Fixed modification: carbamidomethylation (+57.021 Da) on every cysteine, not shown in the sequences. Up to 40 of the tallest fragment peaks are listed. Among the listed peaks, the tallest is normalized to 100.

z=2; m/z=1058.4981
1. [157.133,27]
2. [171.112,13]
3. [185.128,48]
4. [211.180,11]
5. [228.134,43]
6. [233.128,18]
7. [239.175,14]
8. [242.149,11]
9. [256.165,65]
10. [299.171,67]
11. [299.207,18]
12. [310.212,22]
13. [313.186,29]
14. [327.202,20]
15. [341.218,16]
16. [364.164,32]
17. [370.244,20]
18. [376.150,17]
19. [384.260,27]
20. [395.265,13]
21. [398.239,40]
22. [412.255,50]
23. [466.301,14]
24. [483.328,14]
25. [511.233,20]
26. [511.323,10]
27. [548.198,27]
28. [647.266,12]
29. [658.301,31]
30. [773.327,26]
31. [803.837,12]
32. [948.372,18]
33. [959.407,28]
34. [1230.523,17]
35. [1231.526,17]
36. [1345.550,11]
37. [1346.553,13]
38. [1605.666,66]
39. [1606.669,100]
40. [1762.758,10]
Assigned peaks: 364.164 [y3+ +CGK], 511.233 [y4+ +F], 658.301 [y5+ +F], 773.327 [y6+ +D], 959.407 [y7+ +W], 1230.523 [y10+ +GDV], 1345.550 [y11+ +D], 1605.666 [y13+ +PY], 185.128 [b2+ +AI], 256.165 [b3+ +A], 412.255 [b5+ +VG], 511.323 [b6+ +V], 157.133 [a2+], 384.260 [a5+], 483.328 [a6+], 171.112 [AV internal], 228.134 [AVG internal], 327.202 [AVGV internal], 341.218 [IAVG internal], 376.150 [PYD internal], 548.198 [PYDGD internal], 647.266 [PYDGDV internal], 1231.526 [y10+ isotope], 1346.553 [y11+ isotope], 1606.669 [y13+ isotope]
Possible peptides:
1) AIAVGVPYDGDVWDFFCGK	almost certain
Elemental formula: C99H138N22O28S | Theoretical neutral mass: 2114.9772 Da | Precursor error: +2.1 ppm | Share of listed intensity explained: 70% | Bonds covered: 11 of 18 | From protein: Iron-containing alcohol dehydrogenase (Cthe_0101, A3DBL3) | Location: 106-124 | Observed mass: 2114.982 Da

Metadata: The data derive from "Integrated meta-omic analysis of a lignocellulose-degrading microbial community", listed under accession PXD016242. Proteins were cut into peptides with trypsin. Instrument used: Q Exactive. Fragmentation used: HCD.